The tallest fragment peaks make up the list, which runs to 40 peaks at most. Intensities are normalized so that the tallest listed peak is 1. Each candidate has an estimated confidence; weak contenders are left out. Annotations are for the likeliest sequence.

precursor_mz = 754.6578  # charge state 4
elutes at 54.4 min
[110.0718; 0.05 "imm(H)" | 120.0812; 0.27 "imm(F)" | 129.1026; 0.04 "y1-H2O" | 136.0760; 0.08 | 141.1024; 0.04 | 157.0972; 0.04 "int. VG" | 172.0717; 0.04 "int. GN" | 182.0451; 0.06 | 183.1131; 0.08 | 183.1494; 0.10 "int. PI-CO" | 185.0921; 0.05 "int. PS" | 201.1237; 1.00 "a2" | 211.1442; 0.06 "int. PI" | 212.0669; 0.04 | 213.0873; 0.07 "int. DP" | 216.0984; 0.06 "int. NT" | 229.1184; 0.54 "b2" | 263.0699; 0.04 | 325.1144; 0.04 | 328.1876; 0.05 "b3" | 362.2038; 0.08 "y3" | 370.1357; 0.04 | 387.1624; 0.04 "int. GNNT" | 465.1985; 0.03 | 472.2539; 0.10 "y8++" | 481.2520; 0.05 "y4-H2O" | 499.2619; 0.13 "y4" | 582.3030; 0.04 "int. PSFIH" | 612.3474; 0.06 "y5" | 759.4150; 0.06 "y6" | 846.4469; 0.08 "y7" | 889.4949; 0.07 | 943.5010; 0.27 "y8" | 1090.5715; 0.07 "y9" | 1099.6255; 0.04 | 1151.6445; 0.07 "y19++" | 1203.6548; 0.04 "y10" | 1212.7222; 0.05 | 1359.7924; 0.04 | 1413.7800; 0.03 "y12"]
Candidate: DLVGNNTPIFFIRDPILFPSFIHSQK
Estimated probability: 0.90
Competing matches: -
Modified residues: none
Monoisotopic mass: 3014.6018 Da
Backbone bonds with an ion: 12 of 25
Protein match: Catalase (CAT, P04040)
Location: 144-169
Precursor neutral mass: 3014.602 Da
Order not shown by the fragments: D1-L2, G4-T7, P8-D14, P15-I16, S24-K26

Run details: The specimen is from Homo sapiens. The fragments were produced by HCD.